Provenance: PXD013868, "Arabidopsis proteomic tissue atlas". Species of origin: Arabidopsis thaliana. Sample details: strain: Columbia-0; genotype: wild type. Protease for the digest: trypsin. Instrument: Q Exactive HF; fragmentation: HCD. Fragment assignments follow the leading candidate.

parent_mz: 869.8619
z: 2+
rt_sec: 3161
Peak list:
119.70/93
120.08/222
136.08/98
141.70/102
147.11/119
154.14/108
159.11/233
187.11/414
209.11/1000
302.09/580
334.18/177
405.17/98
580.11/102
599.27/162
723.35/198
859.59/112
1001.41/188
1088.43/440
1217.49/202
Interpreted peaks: 147.11 y1 +K, 599.27 y5, 1001.41 y9, 1088.43 y10 +S, 1217.49 y11 +E, 187.11 b2 +SV, 334.18 b3 +F, 159.11 a2, 405.17 int(STES), 120.08 imm(F), 136.08 imm(Y)
Proposed peptide: SVFSTESSDAESSDYK, probability 90%
Mods: none; Chemical formula: C72H107N17O33; Theoretical neutral mass: 1737.7217 Da; Matched intensity: 51%; Cleavages seen: 7 of 15; Neutral mass: 1737.709 Da; Residues whose order the peaks leave open: S1-V2, S4-T5, S8-E11, S12-Y15